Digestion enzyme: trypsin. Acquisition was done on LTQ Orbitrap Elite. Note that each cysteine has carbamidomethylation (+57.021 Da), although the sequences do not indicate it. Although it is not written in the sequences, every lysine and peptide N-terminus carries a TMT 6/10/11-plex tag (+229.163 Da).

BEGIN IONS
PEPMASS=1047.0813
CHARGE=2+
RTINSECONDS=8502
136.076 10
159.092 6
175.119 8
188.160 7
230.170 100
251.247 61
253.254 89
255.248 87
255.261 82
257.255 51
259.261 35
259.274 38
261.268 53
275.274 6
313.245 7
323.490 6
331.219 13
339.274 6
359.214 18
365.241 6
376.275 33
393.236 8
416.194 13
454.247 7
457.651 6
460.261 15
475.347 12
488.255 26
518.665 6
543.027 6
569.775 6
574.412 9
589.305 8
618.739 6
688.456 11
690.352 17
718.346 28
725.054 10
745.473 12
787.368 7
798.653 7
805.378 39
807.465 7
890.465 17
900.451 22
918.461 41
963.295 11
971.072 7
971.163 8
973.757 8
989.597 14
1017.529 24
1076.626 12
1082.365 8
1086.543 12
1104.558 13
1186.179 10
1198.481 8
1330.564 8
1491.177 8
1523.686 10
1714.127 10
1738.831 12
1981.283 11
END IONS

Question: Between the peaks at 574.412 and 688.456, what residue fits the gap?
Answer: Here the gap is 114.044, a match for asparagine (N) with its residue mass of 114.043.

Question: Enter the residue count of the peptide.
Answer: 15 residues in total.

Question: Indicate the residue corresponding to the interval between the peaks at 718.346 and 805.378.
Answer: A difference of 87.032 is observed; it matches serine (S), residue mass 87.032.

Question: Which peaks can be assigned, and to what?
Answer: 376.275 y1 +K, 475.347 y2 +V, 574.412 y3 +V, 688.456 y4 +N, 745.473 y5 +G, 989.597 y7 +PF, 1076.626 y8 +S, 359.214 b1 +E, 488.255 b2 +E, 589.305 b3 +T, 718.346 b4 +E, 805.378 b5 +S, 918.461 b6 +L, 1017.529 b7 +V, 1104.558 b8 +S, 787.368 b5-H2O, 900.451 b6-H2O, 1086.543 b8-H2O, 331.219 a1, 460.261 a2, 690.352 a4, 890.465 a6, 416.194 internal PFGN, 230.170 intact tag

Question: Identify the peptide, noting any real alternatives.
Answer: EETESLVSPFGNVVK
Certainty: 0.99